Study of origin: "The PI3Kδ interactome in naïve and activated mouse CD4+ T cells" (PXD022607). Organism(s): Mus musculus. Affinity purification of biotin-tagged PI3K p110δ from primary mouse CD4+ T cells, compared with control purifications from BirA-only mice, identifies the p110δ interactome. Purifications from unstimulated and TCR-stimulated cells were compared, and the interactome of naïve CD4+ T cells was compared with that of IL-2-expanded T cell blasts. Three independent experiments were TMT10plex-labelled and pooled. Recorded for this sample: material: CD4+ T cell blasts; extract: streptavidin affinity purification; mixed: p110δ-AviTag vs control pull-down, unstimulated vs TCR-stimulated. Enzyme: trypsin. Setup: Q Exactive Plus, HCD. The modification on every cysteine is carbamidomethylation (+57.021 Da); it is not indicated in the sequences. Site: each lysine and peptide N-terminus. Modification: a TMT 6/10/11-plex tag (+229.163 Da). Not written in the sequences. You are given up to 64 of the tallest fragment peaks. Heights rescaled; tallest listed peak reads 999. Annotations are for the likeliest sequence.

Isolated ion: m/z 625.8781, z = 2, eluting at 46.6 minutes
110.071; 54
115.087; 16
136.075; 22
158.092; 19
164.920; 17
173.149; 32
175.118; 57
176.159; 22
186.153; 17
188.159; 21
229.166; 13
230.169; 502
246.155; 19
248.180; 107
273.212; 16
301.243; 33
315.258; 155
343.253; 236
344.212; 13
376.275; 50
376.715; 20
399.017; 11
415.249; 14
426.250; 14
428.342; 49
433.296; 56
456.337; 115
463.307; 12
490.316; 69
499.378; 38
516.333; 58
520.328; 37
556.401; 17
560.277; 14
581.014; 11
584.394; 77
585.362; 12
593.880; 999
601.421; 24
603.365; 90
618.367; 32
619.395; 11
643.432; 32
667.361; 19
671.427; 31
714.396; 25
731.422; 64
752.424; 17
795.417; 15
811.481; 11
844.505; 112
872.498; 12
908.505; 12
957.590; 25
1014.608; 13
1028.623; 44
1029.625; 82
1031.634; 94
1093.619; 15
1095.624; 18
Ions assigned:
- intact tag, 230.169
- a(1), 315.258
- b(1), 343.253
- y(1), 376.275
- a(2), 428.342
- y(2), 433.296
- b(2), 456.337
- y(3)-CH4SO, 516.333
- a(3), 556.401
- b(3), 584.394
- p-CH4SO++, 593.880
- y(4)-CH4SO, 603.365
- a(4), 643.432
- y(4), 667.361
- b(4), 671.427
- y(5)-CH4SO, 731.422
- y(5), 795.417
- b(6)-CH4SO, 811.481
- y(6)-CH4SO, 844.505
- y(6), 908.505
Best candidate: IIQSM[Oxidation]GK
Certainty: confident
Not ruled out: nothing close
PTMs: oxidation on M5
Elemental formula: C49[13C]8H101N11[15N]2O15S
Backbone bonds with an ion: 6 of 6
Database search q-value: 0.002
Precursor neutral mass: 1249.742 Da